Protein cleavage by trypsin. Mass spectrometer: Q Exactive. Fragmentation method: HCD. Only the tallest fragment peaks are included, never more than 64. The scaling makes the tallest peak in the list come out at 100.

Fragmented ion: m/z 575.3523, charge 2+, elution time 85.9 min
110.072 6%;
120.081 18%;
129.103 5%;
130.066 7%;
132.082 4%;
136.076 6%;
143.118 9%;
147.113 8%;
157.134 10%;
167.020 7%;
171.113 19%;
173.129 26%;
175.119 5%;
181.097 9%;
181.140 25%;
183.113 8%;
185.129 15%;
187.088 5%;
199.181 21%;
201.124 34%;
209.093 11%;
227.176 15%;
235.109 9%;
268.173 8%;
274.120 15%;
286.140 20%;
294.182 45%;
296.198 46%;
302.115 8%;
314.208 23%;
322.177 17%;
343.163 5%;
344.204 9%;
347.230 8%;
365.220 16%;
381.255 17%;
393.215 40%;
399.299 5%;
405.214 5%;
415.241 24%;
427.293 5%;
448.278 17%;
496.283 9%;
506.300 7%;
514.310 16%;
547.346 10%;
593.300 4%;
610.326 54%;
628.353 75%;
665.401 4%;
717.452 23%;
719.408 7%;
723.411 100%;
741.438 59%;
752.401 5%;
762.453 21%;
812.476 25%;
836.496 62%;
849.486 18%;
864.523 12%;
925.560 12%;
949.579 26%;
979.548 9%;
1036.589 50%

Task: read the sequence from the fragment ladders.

For the precursor at m/z 575.3523 in charge state 2+, the neutral mass is 1148.690 Da.

The y ladder begins at 19.018 (water plus a proton) and is read from the C-terminus:
y1 181.140: +162.122 = R(+6.02)
y2 268.173: +87.033 = S
y3 381.255: +113.082 = L/I
y4 496.283: +115.028 = D
y5 610.326: +114.043 = N
y6 723.411: +113.085 = L/I
y7 836.496: +113.085 = L/I
y8 949.579: +113.083 = L/I
Intact peptide (MH+) less the final y ion: 200.12 = tentatively L/I + S, or T + V, order unknown

b ladder, starting at 1.007 for a proton, read from the N-terminus:
b2 201.124: +200.117 = tentatively L/I + S, or T + V, order unknown
b3 314.208: +113.084 = L/I
b4 427.293: +113.085 = L/I

Reading, N- to C-terminus: [gap 200.117]LLLNDLSR(+6) (unresolved stretches are given as masses). Each L may be isoleucine.

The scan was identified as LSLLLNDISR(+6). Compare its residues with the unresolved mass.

Gap 200.117 -> LS (200.116)
Calculated mass 1148.686 Da; observed 1148.690 Da.

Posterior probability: 0.99
Peak annotations:
y1 181.140
y2 268.173
y3 381.255
y4 496.283
y5 610.326
y6 723.411
y7 836.496
y8 949.579
b2 201.124
b3 314.208
b4 427.293
y5-NH3 593.300
b2-H2O 183.113
b3-H2O 296.198
b8-H2O 864.523
a2 173.129
a4 399.299
internal LND 343.163